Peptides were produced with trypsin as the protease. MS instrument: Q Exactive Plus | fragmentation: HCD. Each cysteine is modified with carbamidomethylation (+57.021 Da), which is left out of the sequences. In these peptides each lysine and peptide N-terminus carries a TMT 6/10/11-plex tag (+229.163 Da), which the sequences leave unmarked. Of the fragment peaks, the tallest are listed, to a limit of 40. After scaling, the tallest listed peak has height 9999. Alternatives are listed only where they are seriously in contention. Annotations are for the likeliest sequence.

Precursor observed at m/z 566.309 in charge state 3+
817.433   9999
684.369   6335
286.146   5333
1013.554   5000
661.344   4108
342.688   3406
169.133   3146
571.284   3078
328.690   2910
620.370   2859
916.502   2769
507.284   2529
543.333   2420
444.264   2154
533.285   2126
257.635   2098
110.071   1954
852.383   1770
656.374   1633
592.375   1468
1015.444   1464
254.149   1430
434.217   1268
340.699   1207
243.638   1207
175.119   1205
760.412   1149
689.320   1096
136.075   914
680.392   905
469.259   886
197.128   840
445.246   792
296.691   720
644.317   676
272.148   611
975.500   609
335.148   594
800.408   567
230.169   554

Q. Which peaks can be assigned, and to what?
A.
  175.119 y1 +R
  335.148 y2 +C
  434.217 y3 +V
  533.285 y4 +V
  661.344 y5 +Q
  760.412 y6 +V
  817.433 y7 +G
  916.502 y8 +V
  1013.554 y9 +P
  507.284 y9 2+
  257.635 b2 2+ +M[Oxidation]H
  571.284 b3 +G
  286.146 b3 2+
  684.369 b4 +L
  342.688 b4 2+
  469.259 b7 2+ +PVG
  644.317 y5-NH3
  800.408 y7-NH3
  620.370 b4-CH4SO
  656.374 a4
  169.133 internal-PV-CO
  197.128 internal-PV
  254.149 internal-PVG
  110.071 imm(H)
  230.169 whole tag

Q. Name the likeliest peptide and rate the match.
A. M[Oxidation]HGLPVGVQVVCR, high, 99%